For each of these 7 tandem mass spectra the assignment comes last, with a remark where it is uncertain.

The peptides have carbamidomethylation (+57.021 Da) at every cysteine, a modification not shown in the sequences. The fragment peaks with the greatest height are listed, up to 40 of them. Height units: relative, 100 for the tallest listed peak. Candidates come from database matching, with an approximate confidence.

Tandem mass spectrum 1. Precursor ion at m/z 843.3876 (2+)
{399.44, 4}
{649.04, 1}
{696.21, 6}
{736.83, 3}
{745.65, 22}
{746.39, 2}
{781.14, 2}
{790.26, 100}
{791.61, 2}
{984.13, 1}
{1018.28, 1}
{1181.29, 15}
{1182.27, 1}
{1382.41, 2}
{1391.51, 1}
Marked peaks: no ion series assigned
Top hit: not identified

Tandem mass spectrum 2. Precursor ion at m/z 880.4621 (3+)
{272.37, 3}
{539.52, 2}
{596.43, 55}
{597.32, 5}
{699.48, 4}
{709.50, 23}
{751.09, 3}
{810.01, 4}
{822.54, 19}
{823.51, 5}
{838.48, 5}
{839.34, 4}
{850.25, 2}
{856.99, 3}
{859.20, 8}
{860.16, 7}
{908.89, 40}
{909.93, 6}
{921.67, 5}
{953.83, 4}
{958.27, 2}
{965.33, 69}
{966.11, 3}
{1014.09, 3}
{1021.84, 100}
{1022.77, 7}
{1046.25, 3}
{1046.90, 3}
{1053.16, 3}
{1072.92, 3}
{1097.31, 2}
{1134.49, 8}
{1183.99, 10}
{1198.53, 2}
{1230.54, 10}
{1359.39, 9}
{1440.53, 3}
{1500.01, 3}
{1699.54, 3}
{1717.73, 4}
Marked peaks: no ion series assigned
Top hit: no reliable match

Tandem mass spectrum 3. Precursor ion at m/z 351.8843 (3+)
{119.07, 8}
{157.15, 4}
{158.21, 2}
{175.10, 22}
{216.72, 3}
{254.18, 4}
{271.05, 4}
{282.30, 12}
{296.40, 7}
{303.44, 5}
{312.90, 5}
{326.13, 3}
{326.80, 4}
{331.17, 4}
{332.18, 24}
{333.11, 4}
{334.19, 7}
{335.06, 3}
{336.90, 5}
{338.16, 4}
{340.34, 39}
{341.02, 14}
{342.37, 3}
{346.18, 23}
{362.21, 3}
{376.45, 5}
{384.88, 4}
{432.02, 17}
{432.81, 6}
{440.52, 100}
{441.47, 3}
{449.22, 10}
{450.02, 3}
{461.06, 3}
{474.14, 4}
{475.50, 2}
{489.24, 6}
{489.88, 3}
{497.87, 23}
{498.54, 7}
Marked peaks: y1 = 175.10; precursor-H2O+++ = 346.18; b7++ = 440.52; y7++ = 449.22
Top hit: RRPNQVKR (confidence 60%)

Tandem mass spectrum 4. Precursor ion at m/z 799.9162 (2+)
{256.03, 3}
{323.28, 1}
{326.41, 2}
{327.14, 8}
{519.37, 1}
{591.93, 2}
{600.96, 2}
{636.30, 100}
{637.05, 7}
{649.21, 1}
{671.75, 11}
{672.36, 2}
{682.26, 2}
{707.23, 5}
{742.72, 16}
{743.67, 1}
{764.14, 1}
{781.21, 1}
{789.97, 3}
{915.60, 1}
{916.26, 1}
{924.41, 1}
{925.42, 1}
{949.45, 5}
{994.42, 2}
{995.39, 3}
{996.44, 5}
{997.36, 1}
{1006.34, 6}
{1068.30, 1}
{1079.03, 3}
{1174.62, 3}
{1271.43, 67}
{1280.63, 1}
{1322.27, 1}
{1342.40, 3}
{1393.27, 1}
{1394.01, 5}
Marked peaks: no ion series assigned
Top hit: unidentified

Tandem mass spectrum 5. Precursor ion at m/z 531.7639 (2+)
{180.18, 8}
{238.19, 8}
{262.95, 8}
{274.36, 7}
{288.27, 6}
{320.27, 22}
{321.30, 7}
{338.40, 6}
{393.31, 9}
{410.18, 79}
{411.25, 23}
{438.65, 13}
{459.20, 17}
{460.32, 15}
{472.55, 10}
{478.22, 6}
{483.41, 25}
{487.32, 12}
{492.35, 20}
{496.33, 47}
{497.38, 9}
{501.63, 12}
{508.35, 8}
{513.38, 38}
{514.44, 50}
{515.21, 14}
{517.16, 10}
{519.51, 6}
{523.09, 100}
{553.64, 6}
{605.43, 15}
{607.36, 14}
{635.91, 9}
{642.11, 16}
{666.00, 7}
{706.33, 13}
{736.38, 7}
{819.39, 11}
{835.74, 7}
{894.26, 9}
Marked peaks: y3 = 393.31; y7-H2O++ = 410.18; y9++ = 496.33; y4 = 508.35; precursor-H2O++ = 523.09; y5 = 607.36; y6 = 736.38; y7-H2O = 819.39; y8 = 894.26
Top hit: APGTEVDAFR (confidence 85%)

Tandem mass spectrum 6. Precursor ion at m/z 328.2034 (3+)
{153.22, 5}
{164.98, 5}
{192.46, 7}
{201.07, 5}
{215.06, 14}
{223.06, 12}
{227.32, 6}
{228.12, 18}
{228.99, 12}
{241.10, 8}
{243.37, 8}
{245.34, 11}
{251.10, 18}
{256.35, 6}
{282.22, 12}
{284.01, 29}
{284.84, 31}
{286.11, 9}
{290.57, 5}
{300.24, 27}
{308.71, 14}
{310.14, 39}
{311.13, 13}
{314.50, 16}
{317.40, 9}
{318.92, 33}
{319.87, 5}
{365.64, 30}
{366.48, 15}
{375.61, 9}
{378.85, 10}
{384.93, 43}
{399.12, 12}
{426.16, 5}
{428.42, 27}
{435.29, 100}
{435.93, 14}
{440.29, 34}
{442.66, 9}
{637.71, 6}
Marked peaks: no ion series assigned
Top hit: unidentified

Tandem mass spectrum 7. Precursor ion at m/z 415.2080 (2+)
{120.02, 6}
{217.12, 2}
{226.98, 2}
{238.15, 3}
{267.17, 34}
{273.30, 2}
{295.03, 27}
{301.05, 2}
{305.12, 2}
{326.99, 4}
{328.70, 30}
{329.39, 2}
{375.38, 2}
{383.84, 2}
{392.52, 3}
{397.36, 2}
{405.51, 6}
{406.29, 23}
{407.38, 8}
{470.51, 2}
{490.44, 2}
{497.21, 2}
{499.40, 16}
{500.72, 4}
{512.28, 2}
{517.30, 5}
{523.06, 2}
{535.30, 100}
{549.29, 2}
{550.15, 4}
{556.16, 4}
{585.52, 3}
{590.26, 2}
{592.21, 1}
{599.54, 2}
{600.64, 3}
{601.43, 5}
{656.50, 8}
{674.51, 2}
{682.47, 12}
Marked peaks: a2 = 267.17; b2 = 295.03; y5-H2O = 517.30; y5 = 535.30; y6 = 682.47
Top hit: FFETSAK (confidence 75%)

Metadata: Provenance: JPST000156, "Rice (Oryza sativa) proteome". The sample derives from Oryza sativa. Tryptic digests of cultured rice cell proteins, optionally fractionated by SCX or IEF; nanoLC-MS/MS on an LTQ Orbitrap hybrid ion trap-orbitrap. Enzymatic digestion was performed using trypsin. The experiment used LTQ Orbitrap as its mass spectrometer. Fragment masses are of low resolution, good to about 0.5 m/z.